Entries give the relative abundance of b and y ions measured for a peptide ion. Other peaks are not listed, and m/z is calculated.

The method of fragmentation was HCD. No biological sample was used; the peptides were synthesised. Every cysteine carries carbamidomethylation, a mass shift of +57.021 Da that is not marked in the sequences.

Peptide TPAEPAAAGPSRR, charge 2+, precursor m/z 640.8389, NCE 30
441.749 [999] <y9++>
882.490 [375] <y9>
399.187 [350] <b4>
541.789 [249] <y11++>
590.315 [236] <y12++>
175.119 [197] <y1>
270.145 [112] <b3>
1106.559 [83] <b12>
199.108 [77] <b2>
506.270 [60] <y10++>

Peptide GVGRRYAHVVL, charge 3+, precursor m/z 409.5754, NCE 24
498.778 [999] <b9++>
449.244 [747] <b8++>
548.312 [290] <b10++>
132.102 [98] <y1>
231.170 [86] <y2>
526.321 [3] <b5>
380.714 [3] <b7++>
263.664 [3] <b5++>
535.815 [2] <y9++>
330.239 [1] <y3>
897.480 [1] <b8>
157.097 [1] <b2>
370.220 [1] <b4>
345.196 [1] <b6++>
760.421 [1] <b7>

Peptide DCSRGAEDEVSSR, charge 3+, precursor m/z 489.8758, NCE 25
349.183 [999] <y3>
596.781 [879] <y11++>
448.251 [654] <y4>
1020.369 [283] <b9>
692.321 [252] <y6>
510.688 [233] <b9++>
446.167 [210] <b8++>
577.294 [208] <y5>
276.065 [184] <b2>
891.326 [175] <b8>
776.299 [160] <b7>
388.653 [145] <b7++>
647.254 [144] <b12++>
647.257 [144] <b6>
262.151 [91] <y2>
224.629 [78] <y4++>
324.132 [58] <b6++>
821.364 [52] <y7>
676.797 [45] <y12++>
346.664 [44] <y6++>
553.265 [43] <y10++>
560.222 [37] <b10++>
175.119 [31] <y1>
519.198 [31] <b4>
576.219 [19] <b5>
289.151 [13] <y5++>
603.738 [13] <b11++>
260.103 [13] <b4++>
175.095 [10] <y3++>
949.422 [8] <y9>
288.613 [8] <b5++>
1119.437 [6] <b10>
363.097 [4] <b3>
446.704 [2] <y8++>
475.215 [2] <y9++>

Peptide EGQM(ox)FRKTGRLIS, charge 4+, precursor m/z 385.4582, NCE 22
408.901 [999] <y10+++>
470.594 [845] <y12+++>
106.050 [803] <y1>
451.587 [591] <y11+++>
359.889 [398] <y9+++>
539.330 [50] <y9++>
478.594 [43] <b12+++>
310.866 [40] <y8+++>
612.848 [34] <y10++>
545.341 [33] <y5>
219.134 [33] <y2>
387.745 [15] <y7++>
323.698 [14] <y6++>

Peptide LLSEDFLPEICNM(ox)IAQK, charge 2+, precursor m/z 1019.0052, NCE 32
1219.581 [999] <y10>
705.345 [199] <b6>
227.175 [196] <b2>
880.402 [139] <y7>
558.277 [117] <b5>
346.208 [116] <y3>
1157.609 [115] <b10>
1332.665 [104] <y11>
993.486 [95] <y8>
314.207 [78] <b3>
720.371 [77] <y6>
610.294 [75] <y10++>
459.293 [54] <y4>
1122.528 [51] <y9>
818.429 [50] <b7>
275.171 [43] <y2>
147.113 [38] <y1>
606.328 [36] <y5>
1479.733 [31] <y12>
443.250 [27] <b4>
962.463 [19] <y16++>
1594.760 [15] <y13>
1810.835 [10] <y15>
666.836 [8] <y11++>

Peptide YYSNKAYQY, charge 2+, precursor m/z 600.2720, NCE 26
873.410 [999] <y7>
327.134 [299] <b2>
182.081 [253] <y1>
890.404 [214] <b7>
1036.473 [197] <y8>
1018.463 [177] <b8>
727.341 [150] <b6>
786.378 [103] <y6>
310.140 [86] <y2>
509.735 [78] <b8++>
672.335 [49] <y5>
414.166 [43] <b3>
656.304 [37] <b5>
445.706 [25] <b7++>
473.203 [22] <y3>
528.209 [19] <b4>
518.740 [14] <y8++>
544.240 [13] <y4>
364.174 [7] <b6++>

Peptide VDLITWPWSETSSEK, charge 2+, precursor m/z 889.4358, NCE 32
1050.474 [999] <y9>
328.187 [393] <b3>
1337.601 [297] <y11>
1236.553 [245] <y10>
767.342 [124] <y7>
215.103 [104] <b2>
551.267 [79] <y5>
953.421 [61] <y8>
542.318 [58] <b5>
525.741 [50] <y9++>
441.271 [46] <b4>
450.219 [43] <y4>
680.310 [41] <y6>
1450.685 [37] <y12>
618.780 [29] <y10++>
363.187 [23] <y3>
728.398 [18] <b6>
147.113 [13] <y1>
276.155 [10] <y2>

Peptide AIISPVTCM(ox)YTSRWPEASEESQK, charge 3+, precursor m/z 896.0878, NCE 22
1151.509 [999] <y19++>
1195.025 [768] <y20++>
1251.567 [456] <y21++>
385.245 [346] <b4>
185.128 [334] <b2>
298.213 [244] <b3>
890.431 [164] <b15++>
1053.449 [134] <y17++>
1004.453 [128] <y9>
841.905 [68] <b14++>
1002.925 [54] <y16++>
1102.983 [50] <y18++>
502.730 [42] <y9++>
717.336 [36] <y12++>
581.366 [35] <b6>
1163.030 [31] <b20++>
767.860 [29] <y13++>
849.392 [26] <y14++>
748.865 [24] <b13++>
707.321 [24] <y6>
922.910 [22] <y15++>
778.358 [20] <y7>
147.113 [9] <y1>

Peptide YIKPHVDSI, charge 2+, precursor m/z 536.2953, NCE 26
795.436 [999] <y7>
667.341 [496] <y6>
427.232 [355] <b7++>
470.748 [335] <b8++>
277.155 [307] <b2>
219.134 [199] <y2>
738.430 [173] <b6>
639.361 [125] <b5>
908.520 [122] <y8>
570.288 [118] <y5>
853.457 [117] <b7>
398.222 [101] <y7++>
454.764 [77] <y8++>
334.161 [62] <y3>
132.102 [52] <y1>
940.489 [48] <b8>
369.719 [40] <b6++>
433.229 [33] <y4>
405.250 [30] <b3>
320.184 [25] <b5++>
502.302 [7] <b4>

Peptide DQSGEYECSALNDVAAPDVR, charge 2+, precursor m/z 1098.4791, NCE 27
486.267 [999] <y4>
557.304 [538] <y5>
628.341 [446] <y6>
274.187 [368] <y2>
956.480 [296] <y9>
1387.663 [280] <y13>
1069.564 [245] <y10>
1516.706 [213] <y14>
1227.633 [203] <y12>
1140.601 [146] <y11>
1679.769 [143] <y15>
842.437 [124] <y8>
727.410 [124] <y7>
517.189 [108] <b5>
244.093 [102] <b2>
809.295 [86] <b7>
175.119 [67] <y1>
1127.395 [67] <b10>
680.252 [63] <b6>
1240.479 [60] <b11>
1710.691 [53] <b16>
969.325 [46] <b8>
1568.617 [43] <b14>
1639.654 [40] <b15>
331.125 [35] <b3>
1469.549 [33] <b13>
1056.357 [29] <b9>
976.936 [26] <y18++>
389.214 [26] <y3>
1952.865 [23] <y18>
1354.522 [21] <b12>
388.146 [19] <b4>
1865.833 [17] <y17>
840.388 [14] <y15++>
1808.812 [11] <y16>

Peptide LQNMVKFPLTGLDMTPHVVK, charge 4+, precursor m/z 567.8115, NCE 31
579.361 [999] <y5>
242.150 [651] <b2>
926.476 [565] <y8>
680.409 [338] <y6>
811.449 [325] <y7>
147.113 [287] <y1>
704.387 [187] <y13++>
356.193 [184] <b3>
482.309 [180] <y4>
290.184 [175] <y5++>
246.181 [170] <y2>
1096.582 [166] <y10>
599.318 [140] <y11++>
345.250 [131] <y3>
861.465 [118] <b7>
586.302 [114] <b5>
1197.630 [112] <y11>
469.927 [110] <y13+++>
777.921 [108] <y14++>
487.233 [90] <b4>
406.228 [84] <y7++>
173.128 [75] <y3++>
548.795 [69] <y10++>
1039.560 [68] <y9>
520.284 [65] <y9++>
340.708 [53] <y6++>
841.969 [40] <y15++>
463.742 [40] <y8++>
845.439 [29] <b15++>
891.503 [27] <y16++>
794.915 [27] <b14++>
518.950 [22] <y14+++>

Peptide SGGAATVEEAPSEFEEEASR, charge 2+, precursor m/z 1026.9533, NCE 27
1180.512 [999] <y10>
1509.634 [472] <y13>
1251.549 [396] <y11>
1380.591 [230] <y12>
1608.702 [169] <y14>
855.379 [140] <y15++>
873.395 [120] <b10>
445.204 [108] <b6>
802.358 [97] <b9>
344.156 [93] <b5>
544.273 [81] <b7>
273.119 [80] <b4>
1709.750 [74] <y15>
673.315 [64] <b8>
867.384 [57] <y7>
333.188 [56] <y3>
462.231 [38] <y4>
591.273 [36] <y5>
1083.459 [34] <y9>
202.082 [32] <b3>
262.151 [31] <y2>
720.316 [29] <y6>
175.119 [27] <y1>

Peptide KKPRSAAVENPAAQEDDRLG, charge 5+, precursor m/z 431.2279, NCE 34
541.309 [999] <b10++>
460.251 [640] <y4>
129.102 [407] <b2++>
484.288 [398] <b9++>
419.767 [369] <b8++>
575.278 [362] <y5>
345.224 [277] <y3>
370.232 [208] <b7++>
704.321 [91] <y6>
625.354 [89] <b12++>
536.257 [65] <y10++>
257.197 [64] <b2>
189.123 [59] <y2>
739.457 [44] <b7>
903.417 [40] <y8>
660.873 [37] <b13++>
589.836 [35] <b11++>
361.209 [31] <b10+++>
440.918 [30] <b13+++>
832.380 [24] <y7>
838.526 [24] <b8>
974.454 [22] <y9>
967.568 [22] <b9>
452.212 [15] <y8++>
1081.611 [14] <b10>
393.560 [13] <b11+++>
288.143 [12] <y5++>
323.194 [11] <b9+++>
230.629 [5] <y4++>